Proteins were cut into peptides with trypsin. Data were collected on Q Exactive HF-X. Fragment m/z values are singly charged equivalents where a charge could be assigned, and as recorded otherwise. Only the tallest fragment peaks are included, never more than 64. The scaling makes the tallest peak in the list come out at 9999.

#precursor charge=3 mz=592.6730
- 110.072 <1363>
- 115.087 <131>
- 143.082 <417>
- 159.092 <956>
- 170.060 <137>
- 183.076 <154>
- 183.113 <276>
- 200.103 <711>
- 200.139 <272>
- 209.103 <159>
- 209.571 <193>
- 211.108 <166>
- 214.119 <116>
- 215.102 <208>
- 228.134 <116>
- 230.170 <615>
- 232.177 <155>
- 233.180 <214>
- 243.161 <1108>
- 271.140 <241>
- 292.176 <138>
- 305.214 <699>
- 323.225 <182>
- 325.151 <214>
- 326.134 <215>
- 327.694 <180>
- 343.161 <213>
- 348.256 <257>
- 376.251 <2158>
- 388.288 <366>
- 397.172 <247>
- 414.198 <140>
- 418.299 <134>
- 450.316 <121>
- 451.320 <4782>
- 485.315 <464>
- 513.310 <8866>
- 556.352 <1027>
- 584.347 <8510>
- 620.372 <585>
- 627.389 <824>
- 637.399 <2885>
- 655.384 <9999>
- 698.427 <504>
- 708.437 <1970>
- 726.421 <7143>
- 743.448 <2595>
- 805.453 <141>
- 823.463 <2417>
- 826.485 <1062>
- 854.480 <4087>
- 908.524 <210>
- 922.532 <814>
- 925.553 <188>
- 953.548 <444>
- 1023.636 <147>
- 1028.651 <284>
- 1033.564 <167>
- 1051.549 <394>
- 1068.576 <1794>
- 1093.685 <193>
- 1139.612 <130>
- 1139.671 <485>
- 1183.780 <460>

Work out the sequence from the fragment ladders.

The precursor's neutral mass is 1774.997 Da, given m/z 592.6730 and charge 3+.

y ladder (C-terminus first), start = water + proton (19.018):
y1 451.320: +432.302 = K(+304.21)
y2 637.399: +186.079 = W
y3 708.437: +71.038 = A
y4 823.463: +115.026 = D
y5 922.532: +99.069 = V
From the last y ion to the intact peptide (MH+): 853.47 = an unread stretch

b-ion ladder, read starting at the N-terminus, from a single proton (1.007):
b1 376.251: +375.244 = A with the terminal +304.21
b2 513.310: +137.059 = H
b3 584.347: +71.037 = A
b4 655.384: +71.037 = A
b5 726.421: +71.037 = A
b6 854.480: +128.059 = Q
b7 953.548: +99.068 = V
b8 1068.576: +115.028 = D
b9 1139.612: +71.036 = A
From the last b ion to the whole peptide (MH+, less water): 618.38 = maybe K(+304.21) + W; order not shown

The matched peptide reads [+304.2071]-AHAAAQVDAWK[+304.2071] and has a calculated mass of 1774.998 Da.

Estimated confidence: confident
Interpreted peaks: Imm-H = 110.072, internal AA-CO = 115.087, internal AA = 143.082, Imm-W = 159.092, internal AQ = 200.103, internal QV-CO = 200.139, internal HA = 209.103, internal AAA = 214.119, internal VD = 215.102, internal QV = 228.134, internal AAQ = 271.140, whole tag = 305.214, internal QVD = 343.161, a1 = 348.256, b1 = 376.251, internal AQVD = 414.198, y1 = 451.320, a2 = 485.315, b2 = 513.310, a3 = 556.352, b3 = 584.347, y2-NH3 = 620.372, a4 = 627.389, y2 = 637.399, b4 = 655.384, a5 = 698.427, y3 = 708.437, b5 = 726.421, y4-H2O = 805.453, y4 = 823.463, a6 = 826.485, b6 = 854.480, y5 = 922.532, a7 = 925.553, b7 = 953.548, y6-NH3 = 1033.564, b8-NH3 = 1051.549, b8 = 1068.576, b9 = 1139.612